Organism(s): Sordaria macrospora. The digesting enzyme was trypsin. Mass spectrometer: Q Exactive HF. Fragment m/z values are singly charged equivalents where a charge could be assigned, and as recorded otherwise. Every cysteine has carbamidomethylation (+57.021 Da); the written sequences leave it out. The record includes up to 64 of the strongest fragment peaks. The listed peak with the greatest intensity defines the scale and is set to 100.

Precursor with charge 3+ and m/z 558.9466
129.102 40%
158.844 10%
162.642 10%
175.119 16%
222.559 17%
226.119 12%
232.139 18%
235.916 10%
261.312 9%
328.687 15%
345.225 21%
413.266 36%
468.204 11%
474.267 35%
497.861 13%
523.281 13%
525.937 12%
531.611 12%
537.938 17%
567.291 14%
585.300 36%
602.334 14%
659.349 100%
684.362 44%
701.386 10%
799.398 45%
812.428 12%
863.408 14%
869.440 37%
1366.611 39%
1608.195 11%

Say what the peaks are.
175.119 y1, 232.139 y2, 345.225 y3, 474.267 y4, 659.349 y6, 863.408 y8, 585.300 b5, 684.362 b6, 812.428 b7, 567.291 b5-H2O

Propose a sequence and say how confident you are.
ELRGEVQGM[+15.9949]GQEIGR
Reliability: 0.99

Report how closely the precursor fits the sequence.
The calculated m/z is 558.9458, so the error is +1.5 ppm.

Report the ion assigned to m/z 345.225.
The ion observed at m/z 345.225 is y3. It represents the last 3 residues (IGR), charge 1+.

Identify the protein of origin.
Transport protein USO1 (SMACR_09359, A0A8S8ZFR5), residues 537 to 551.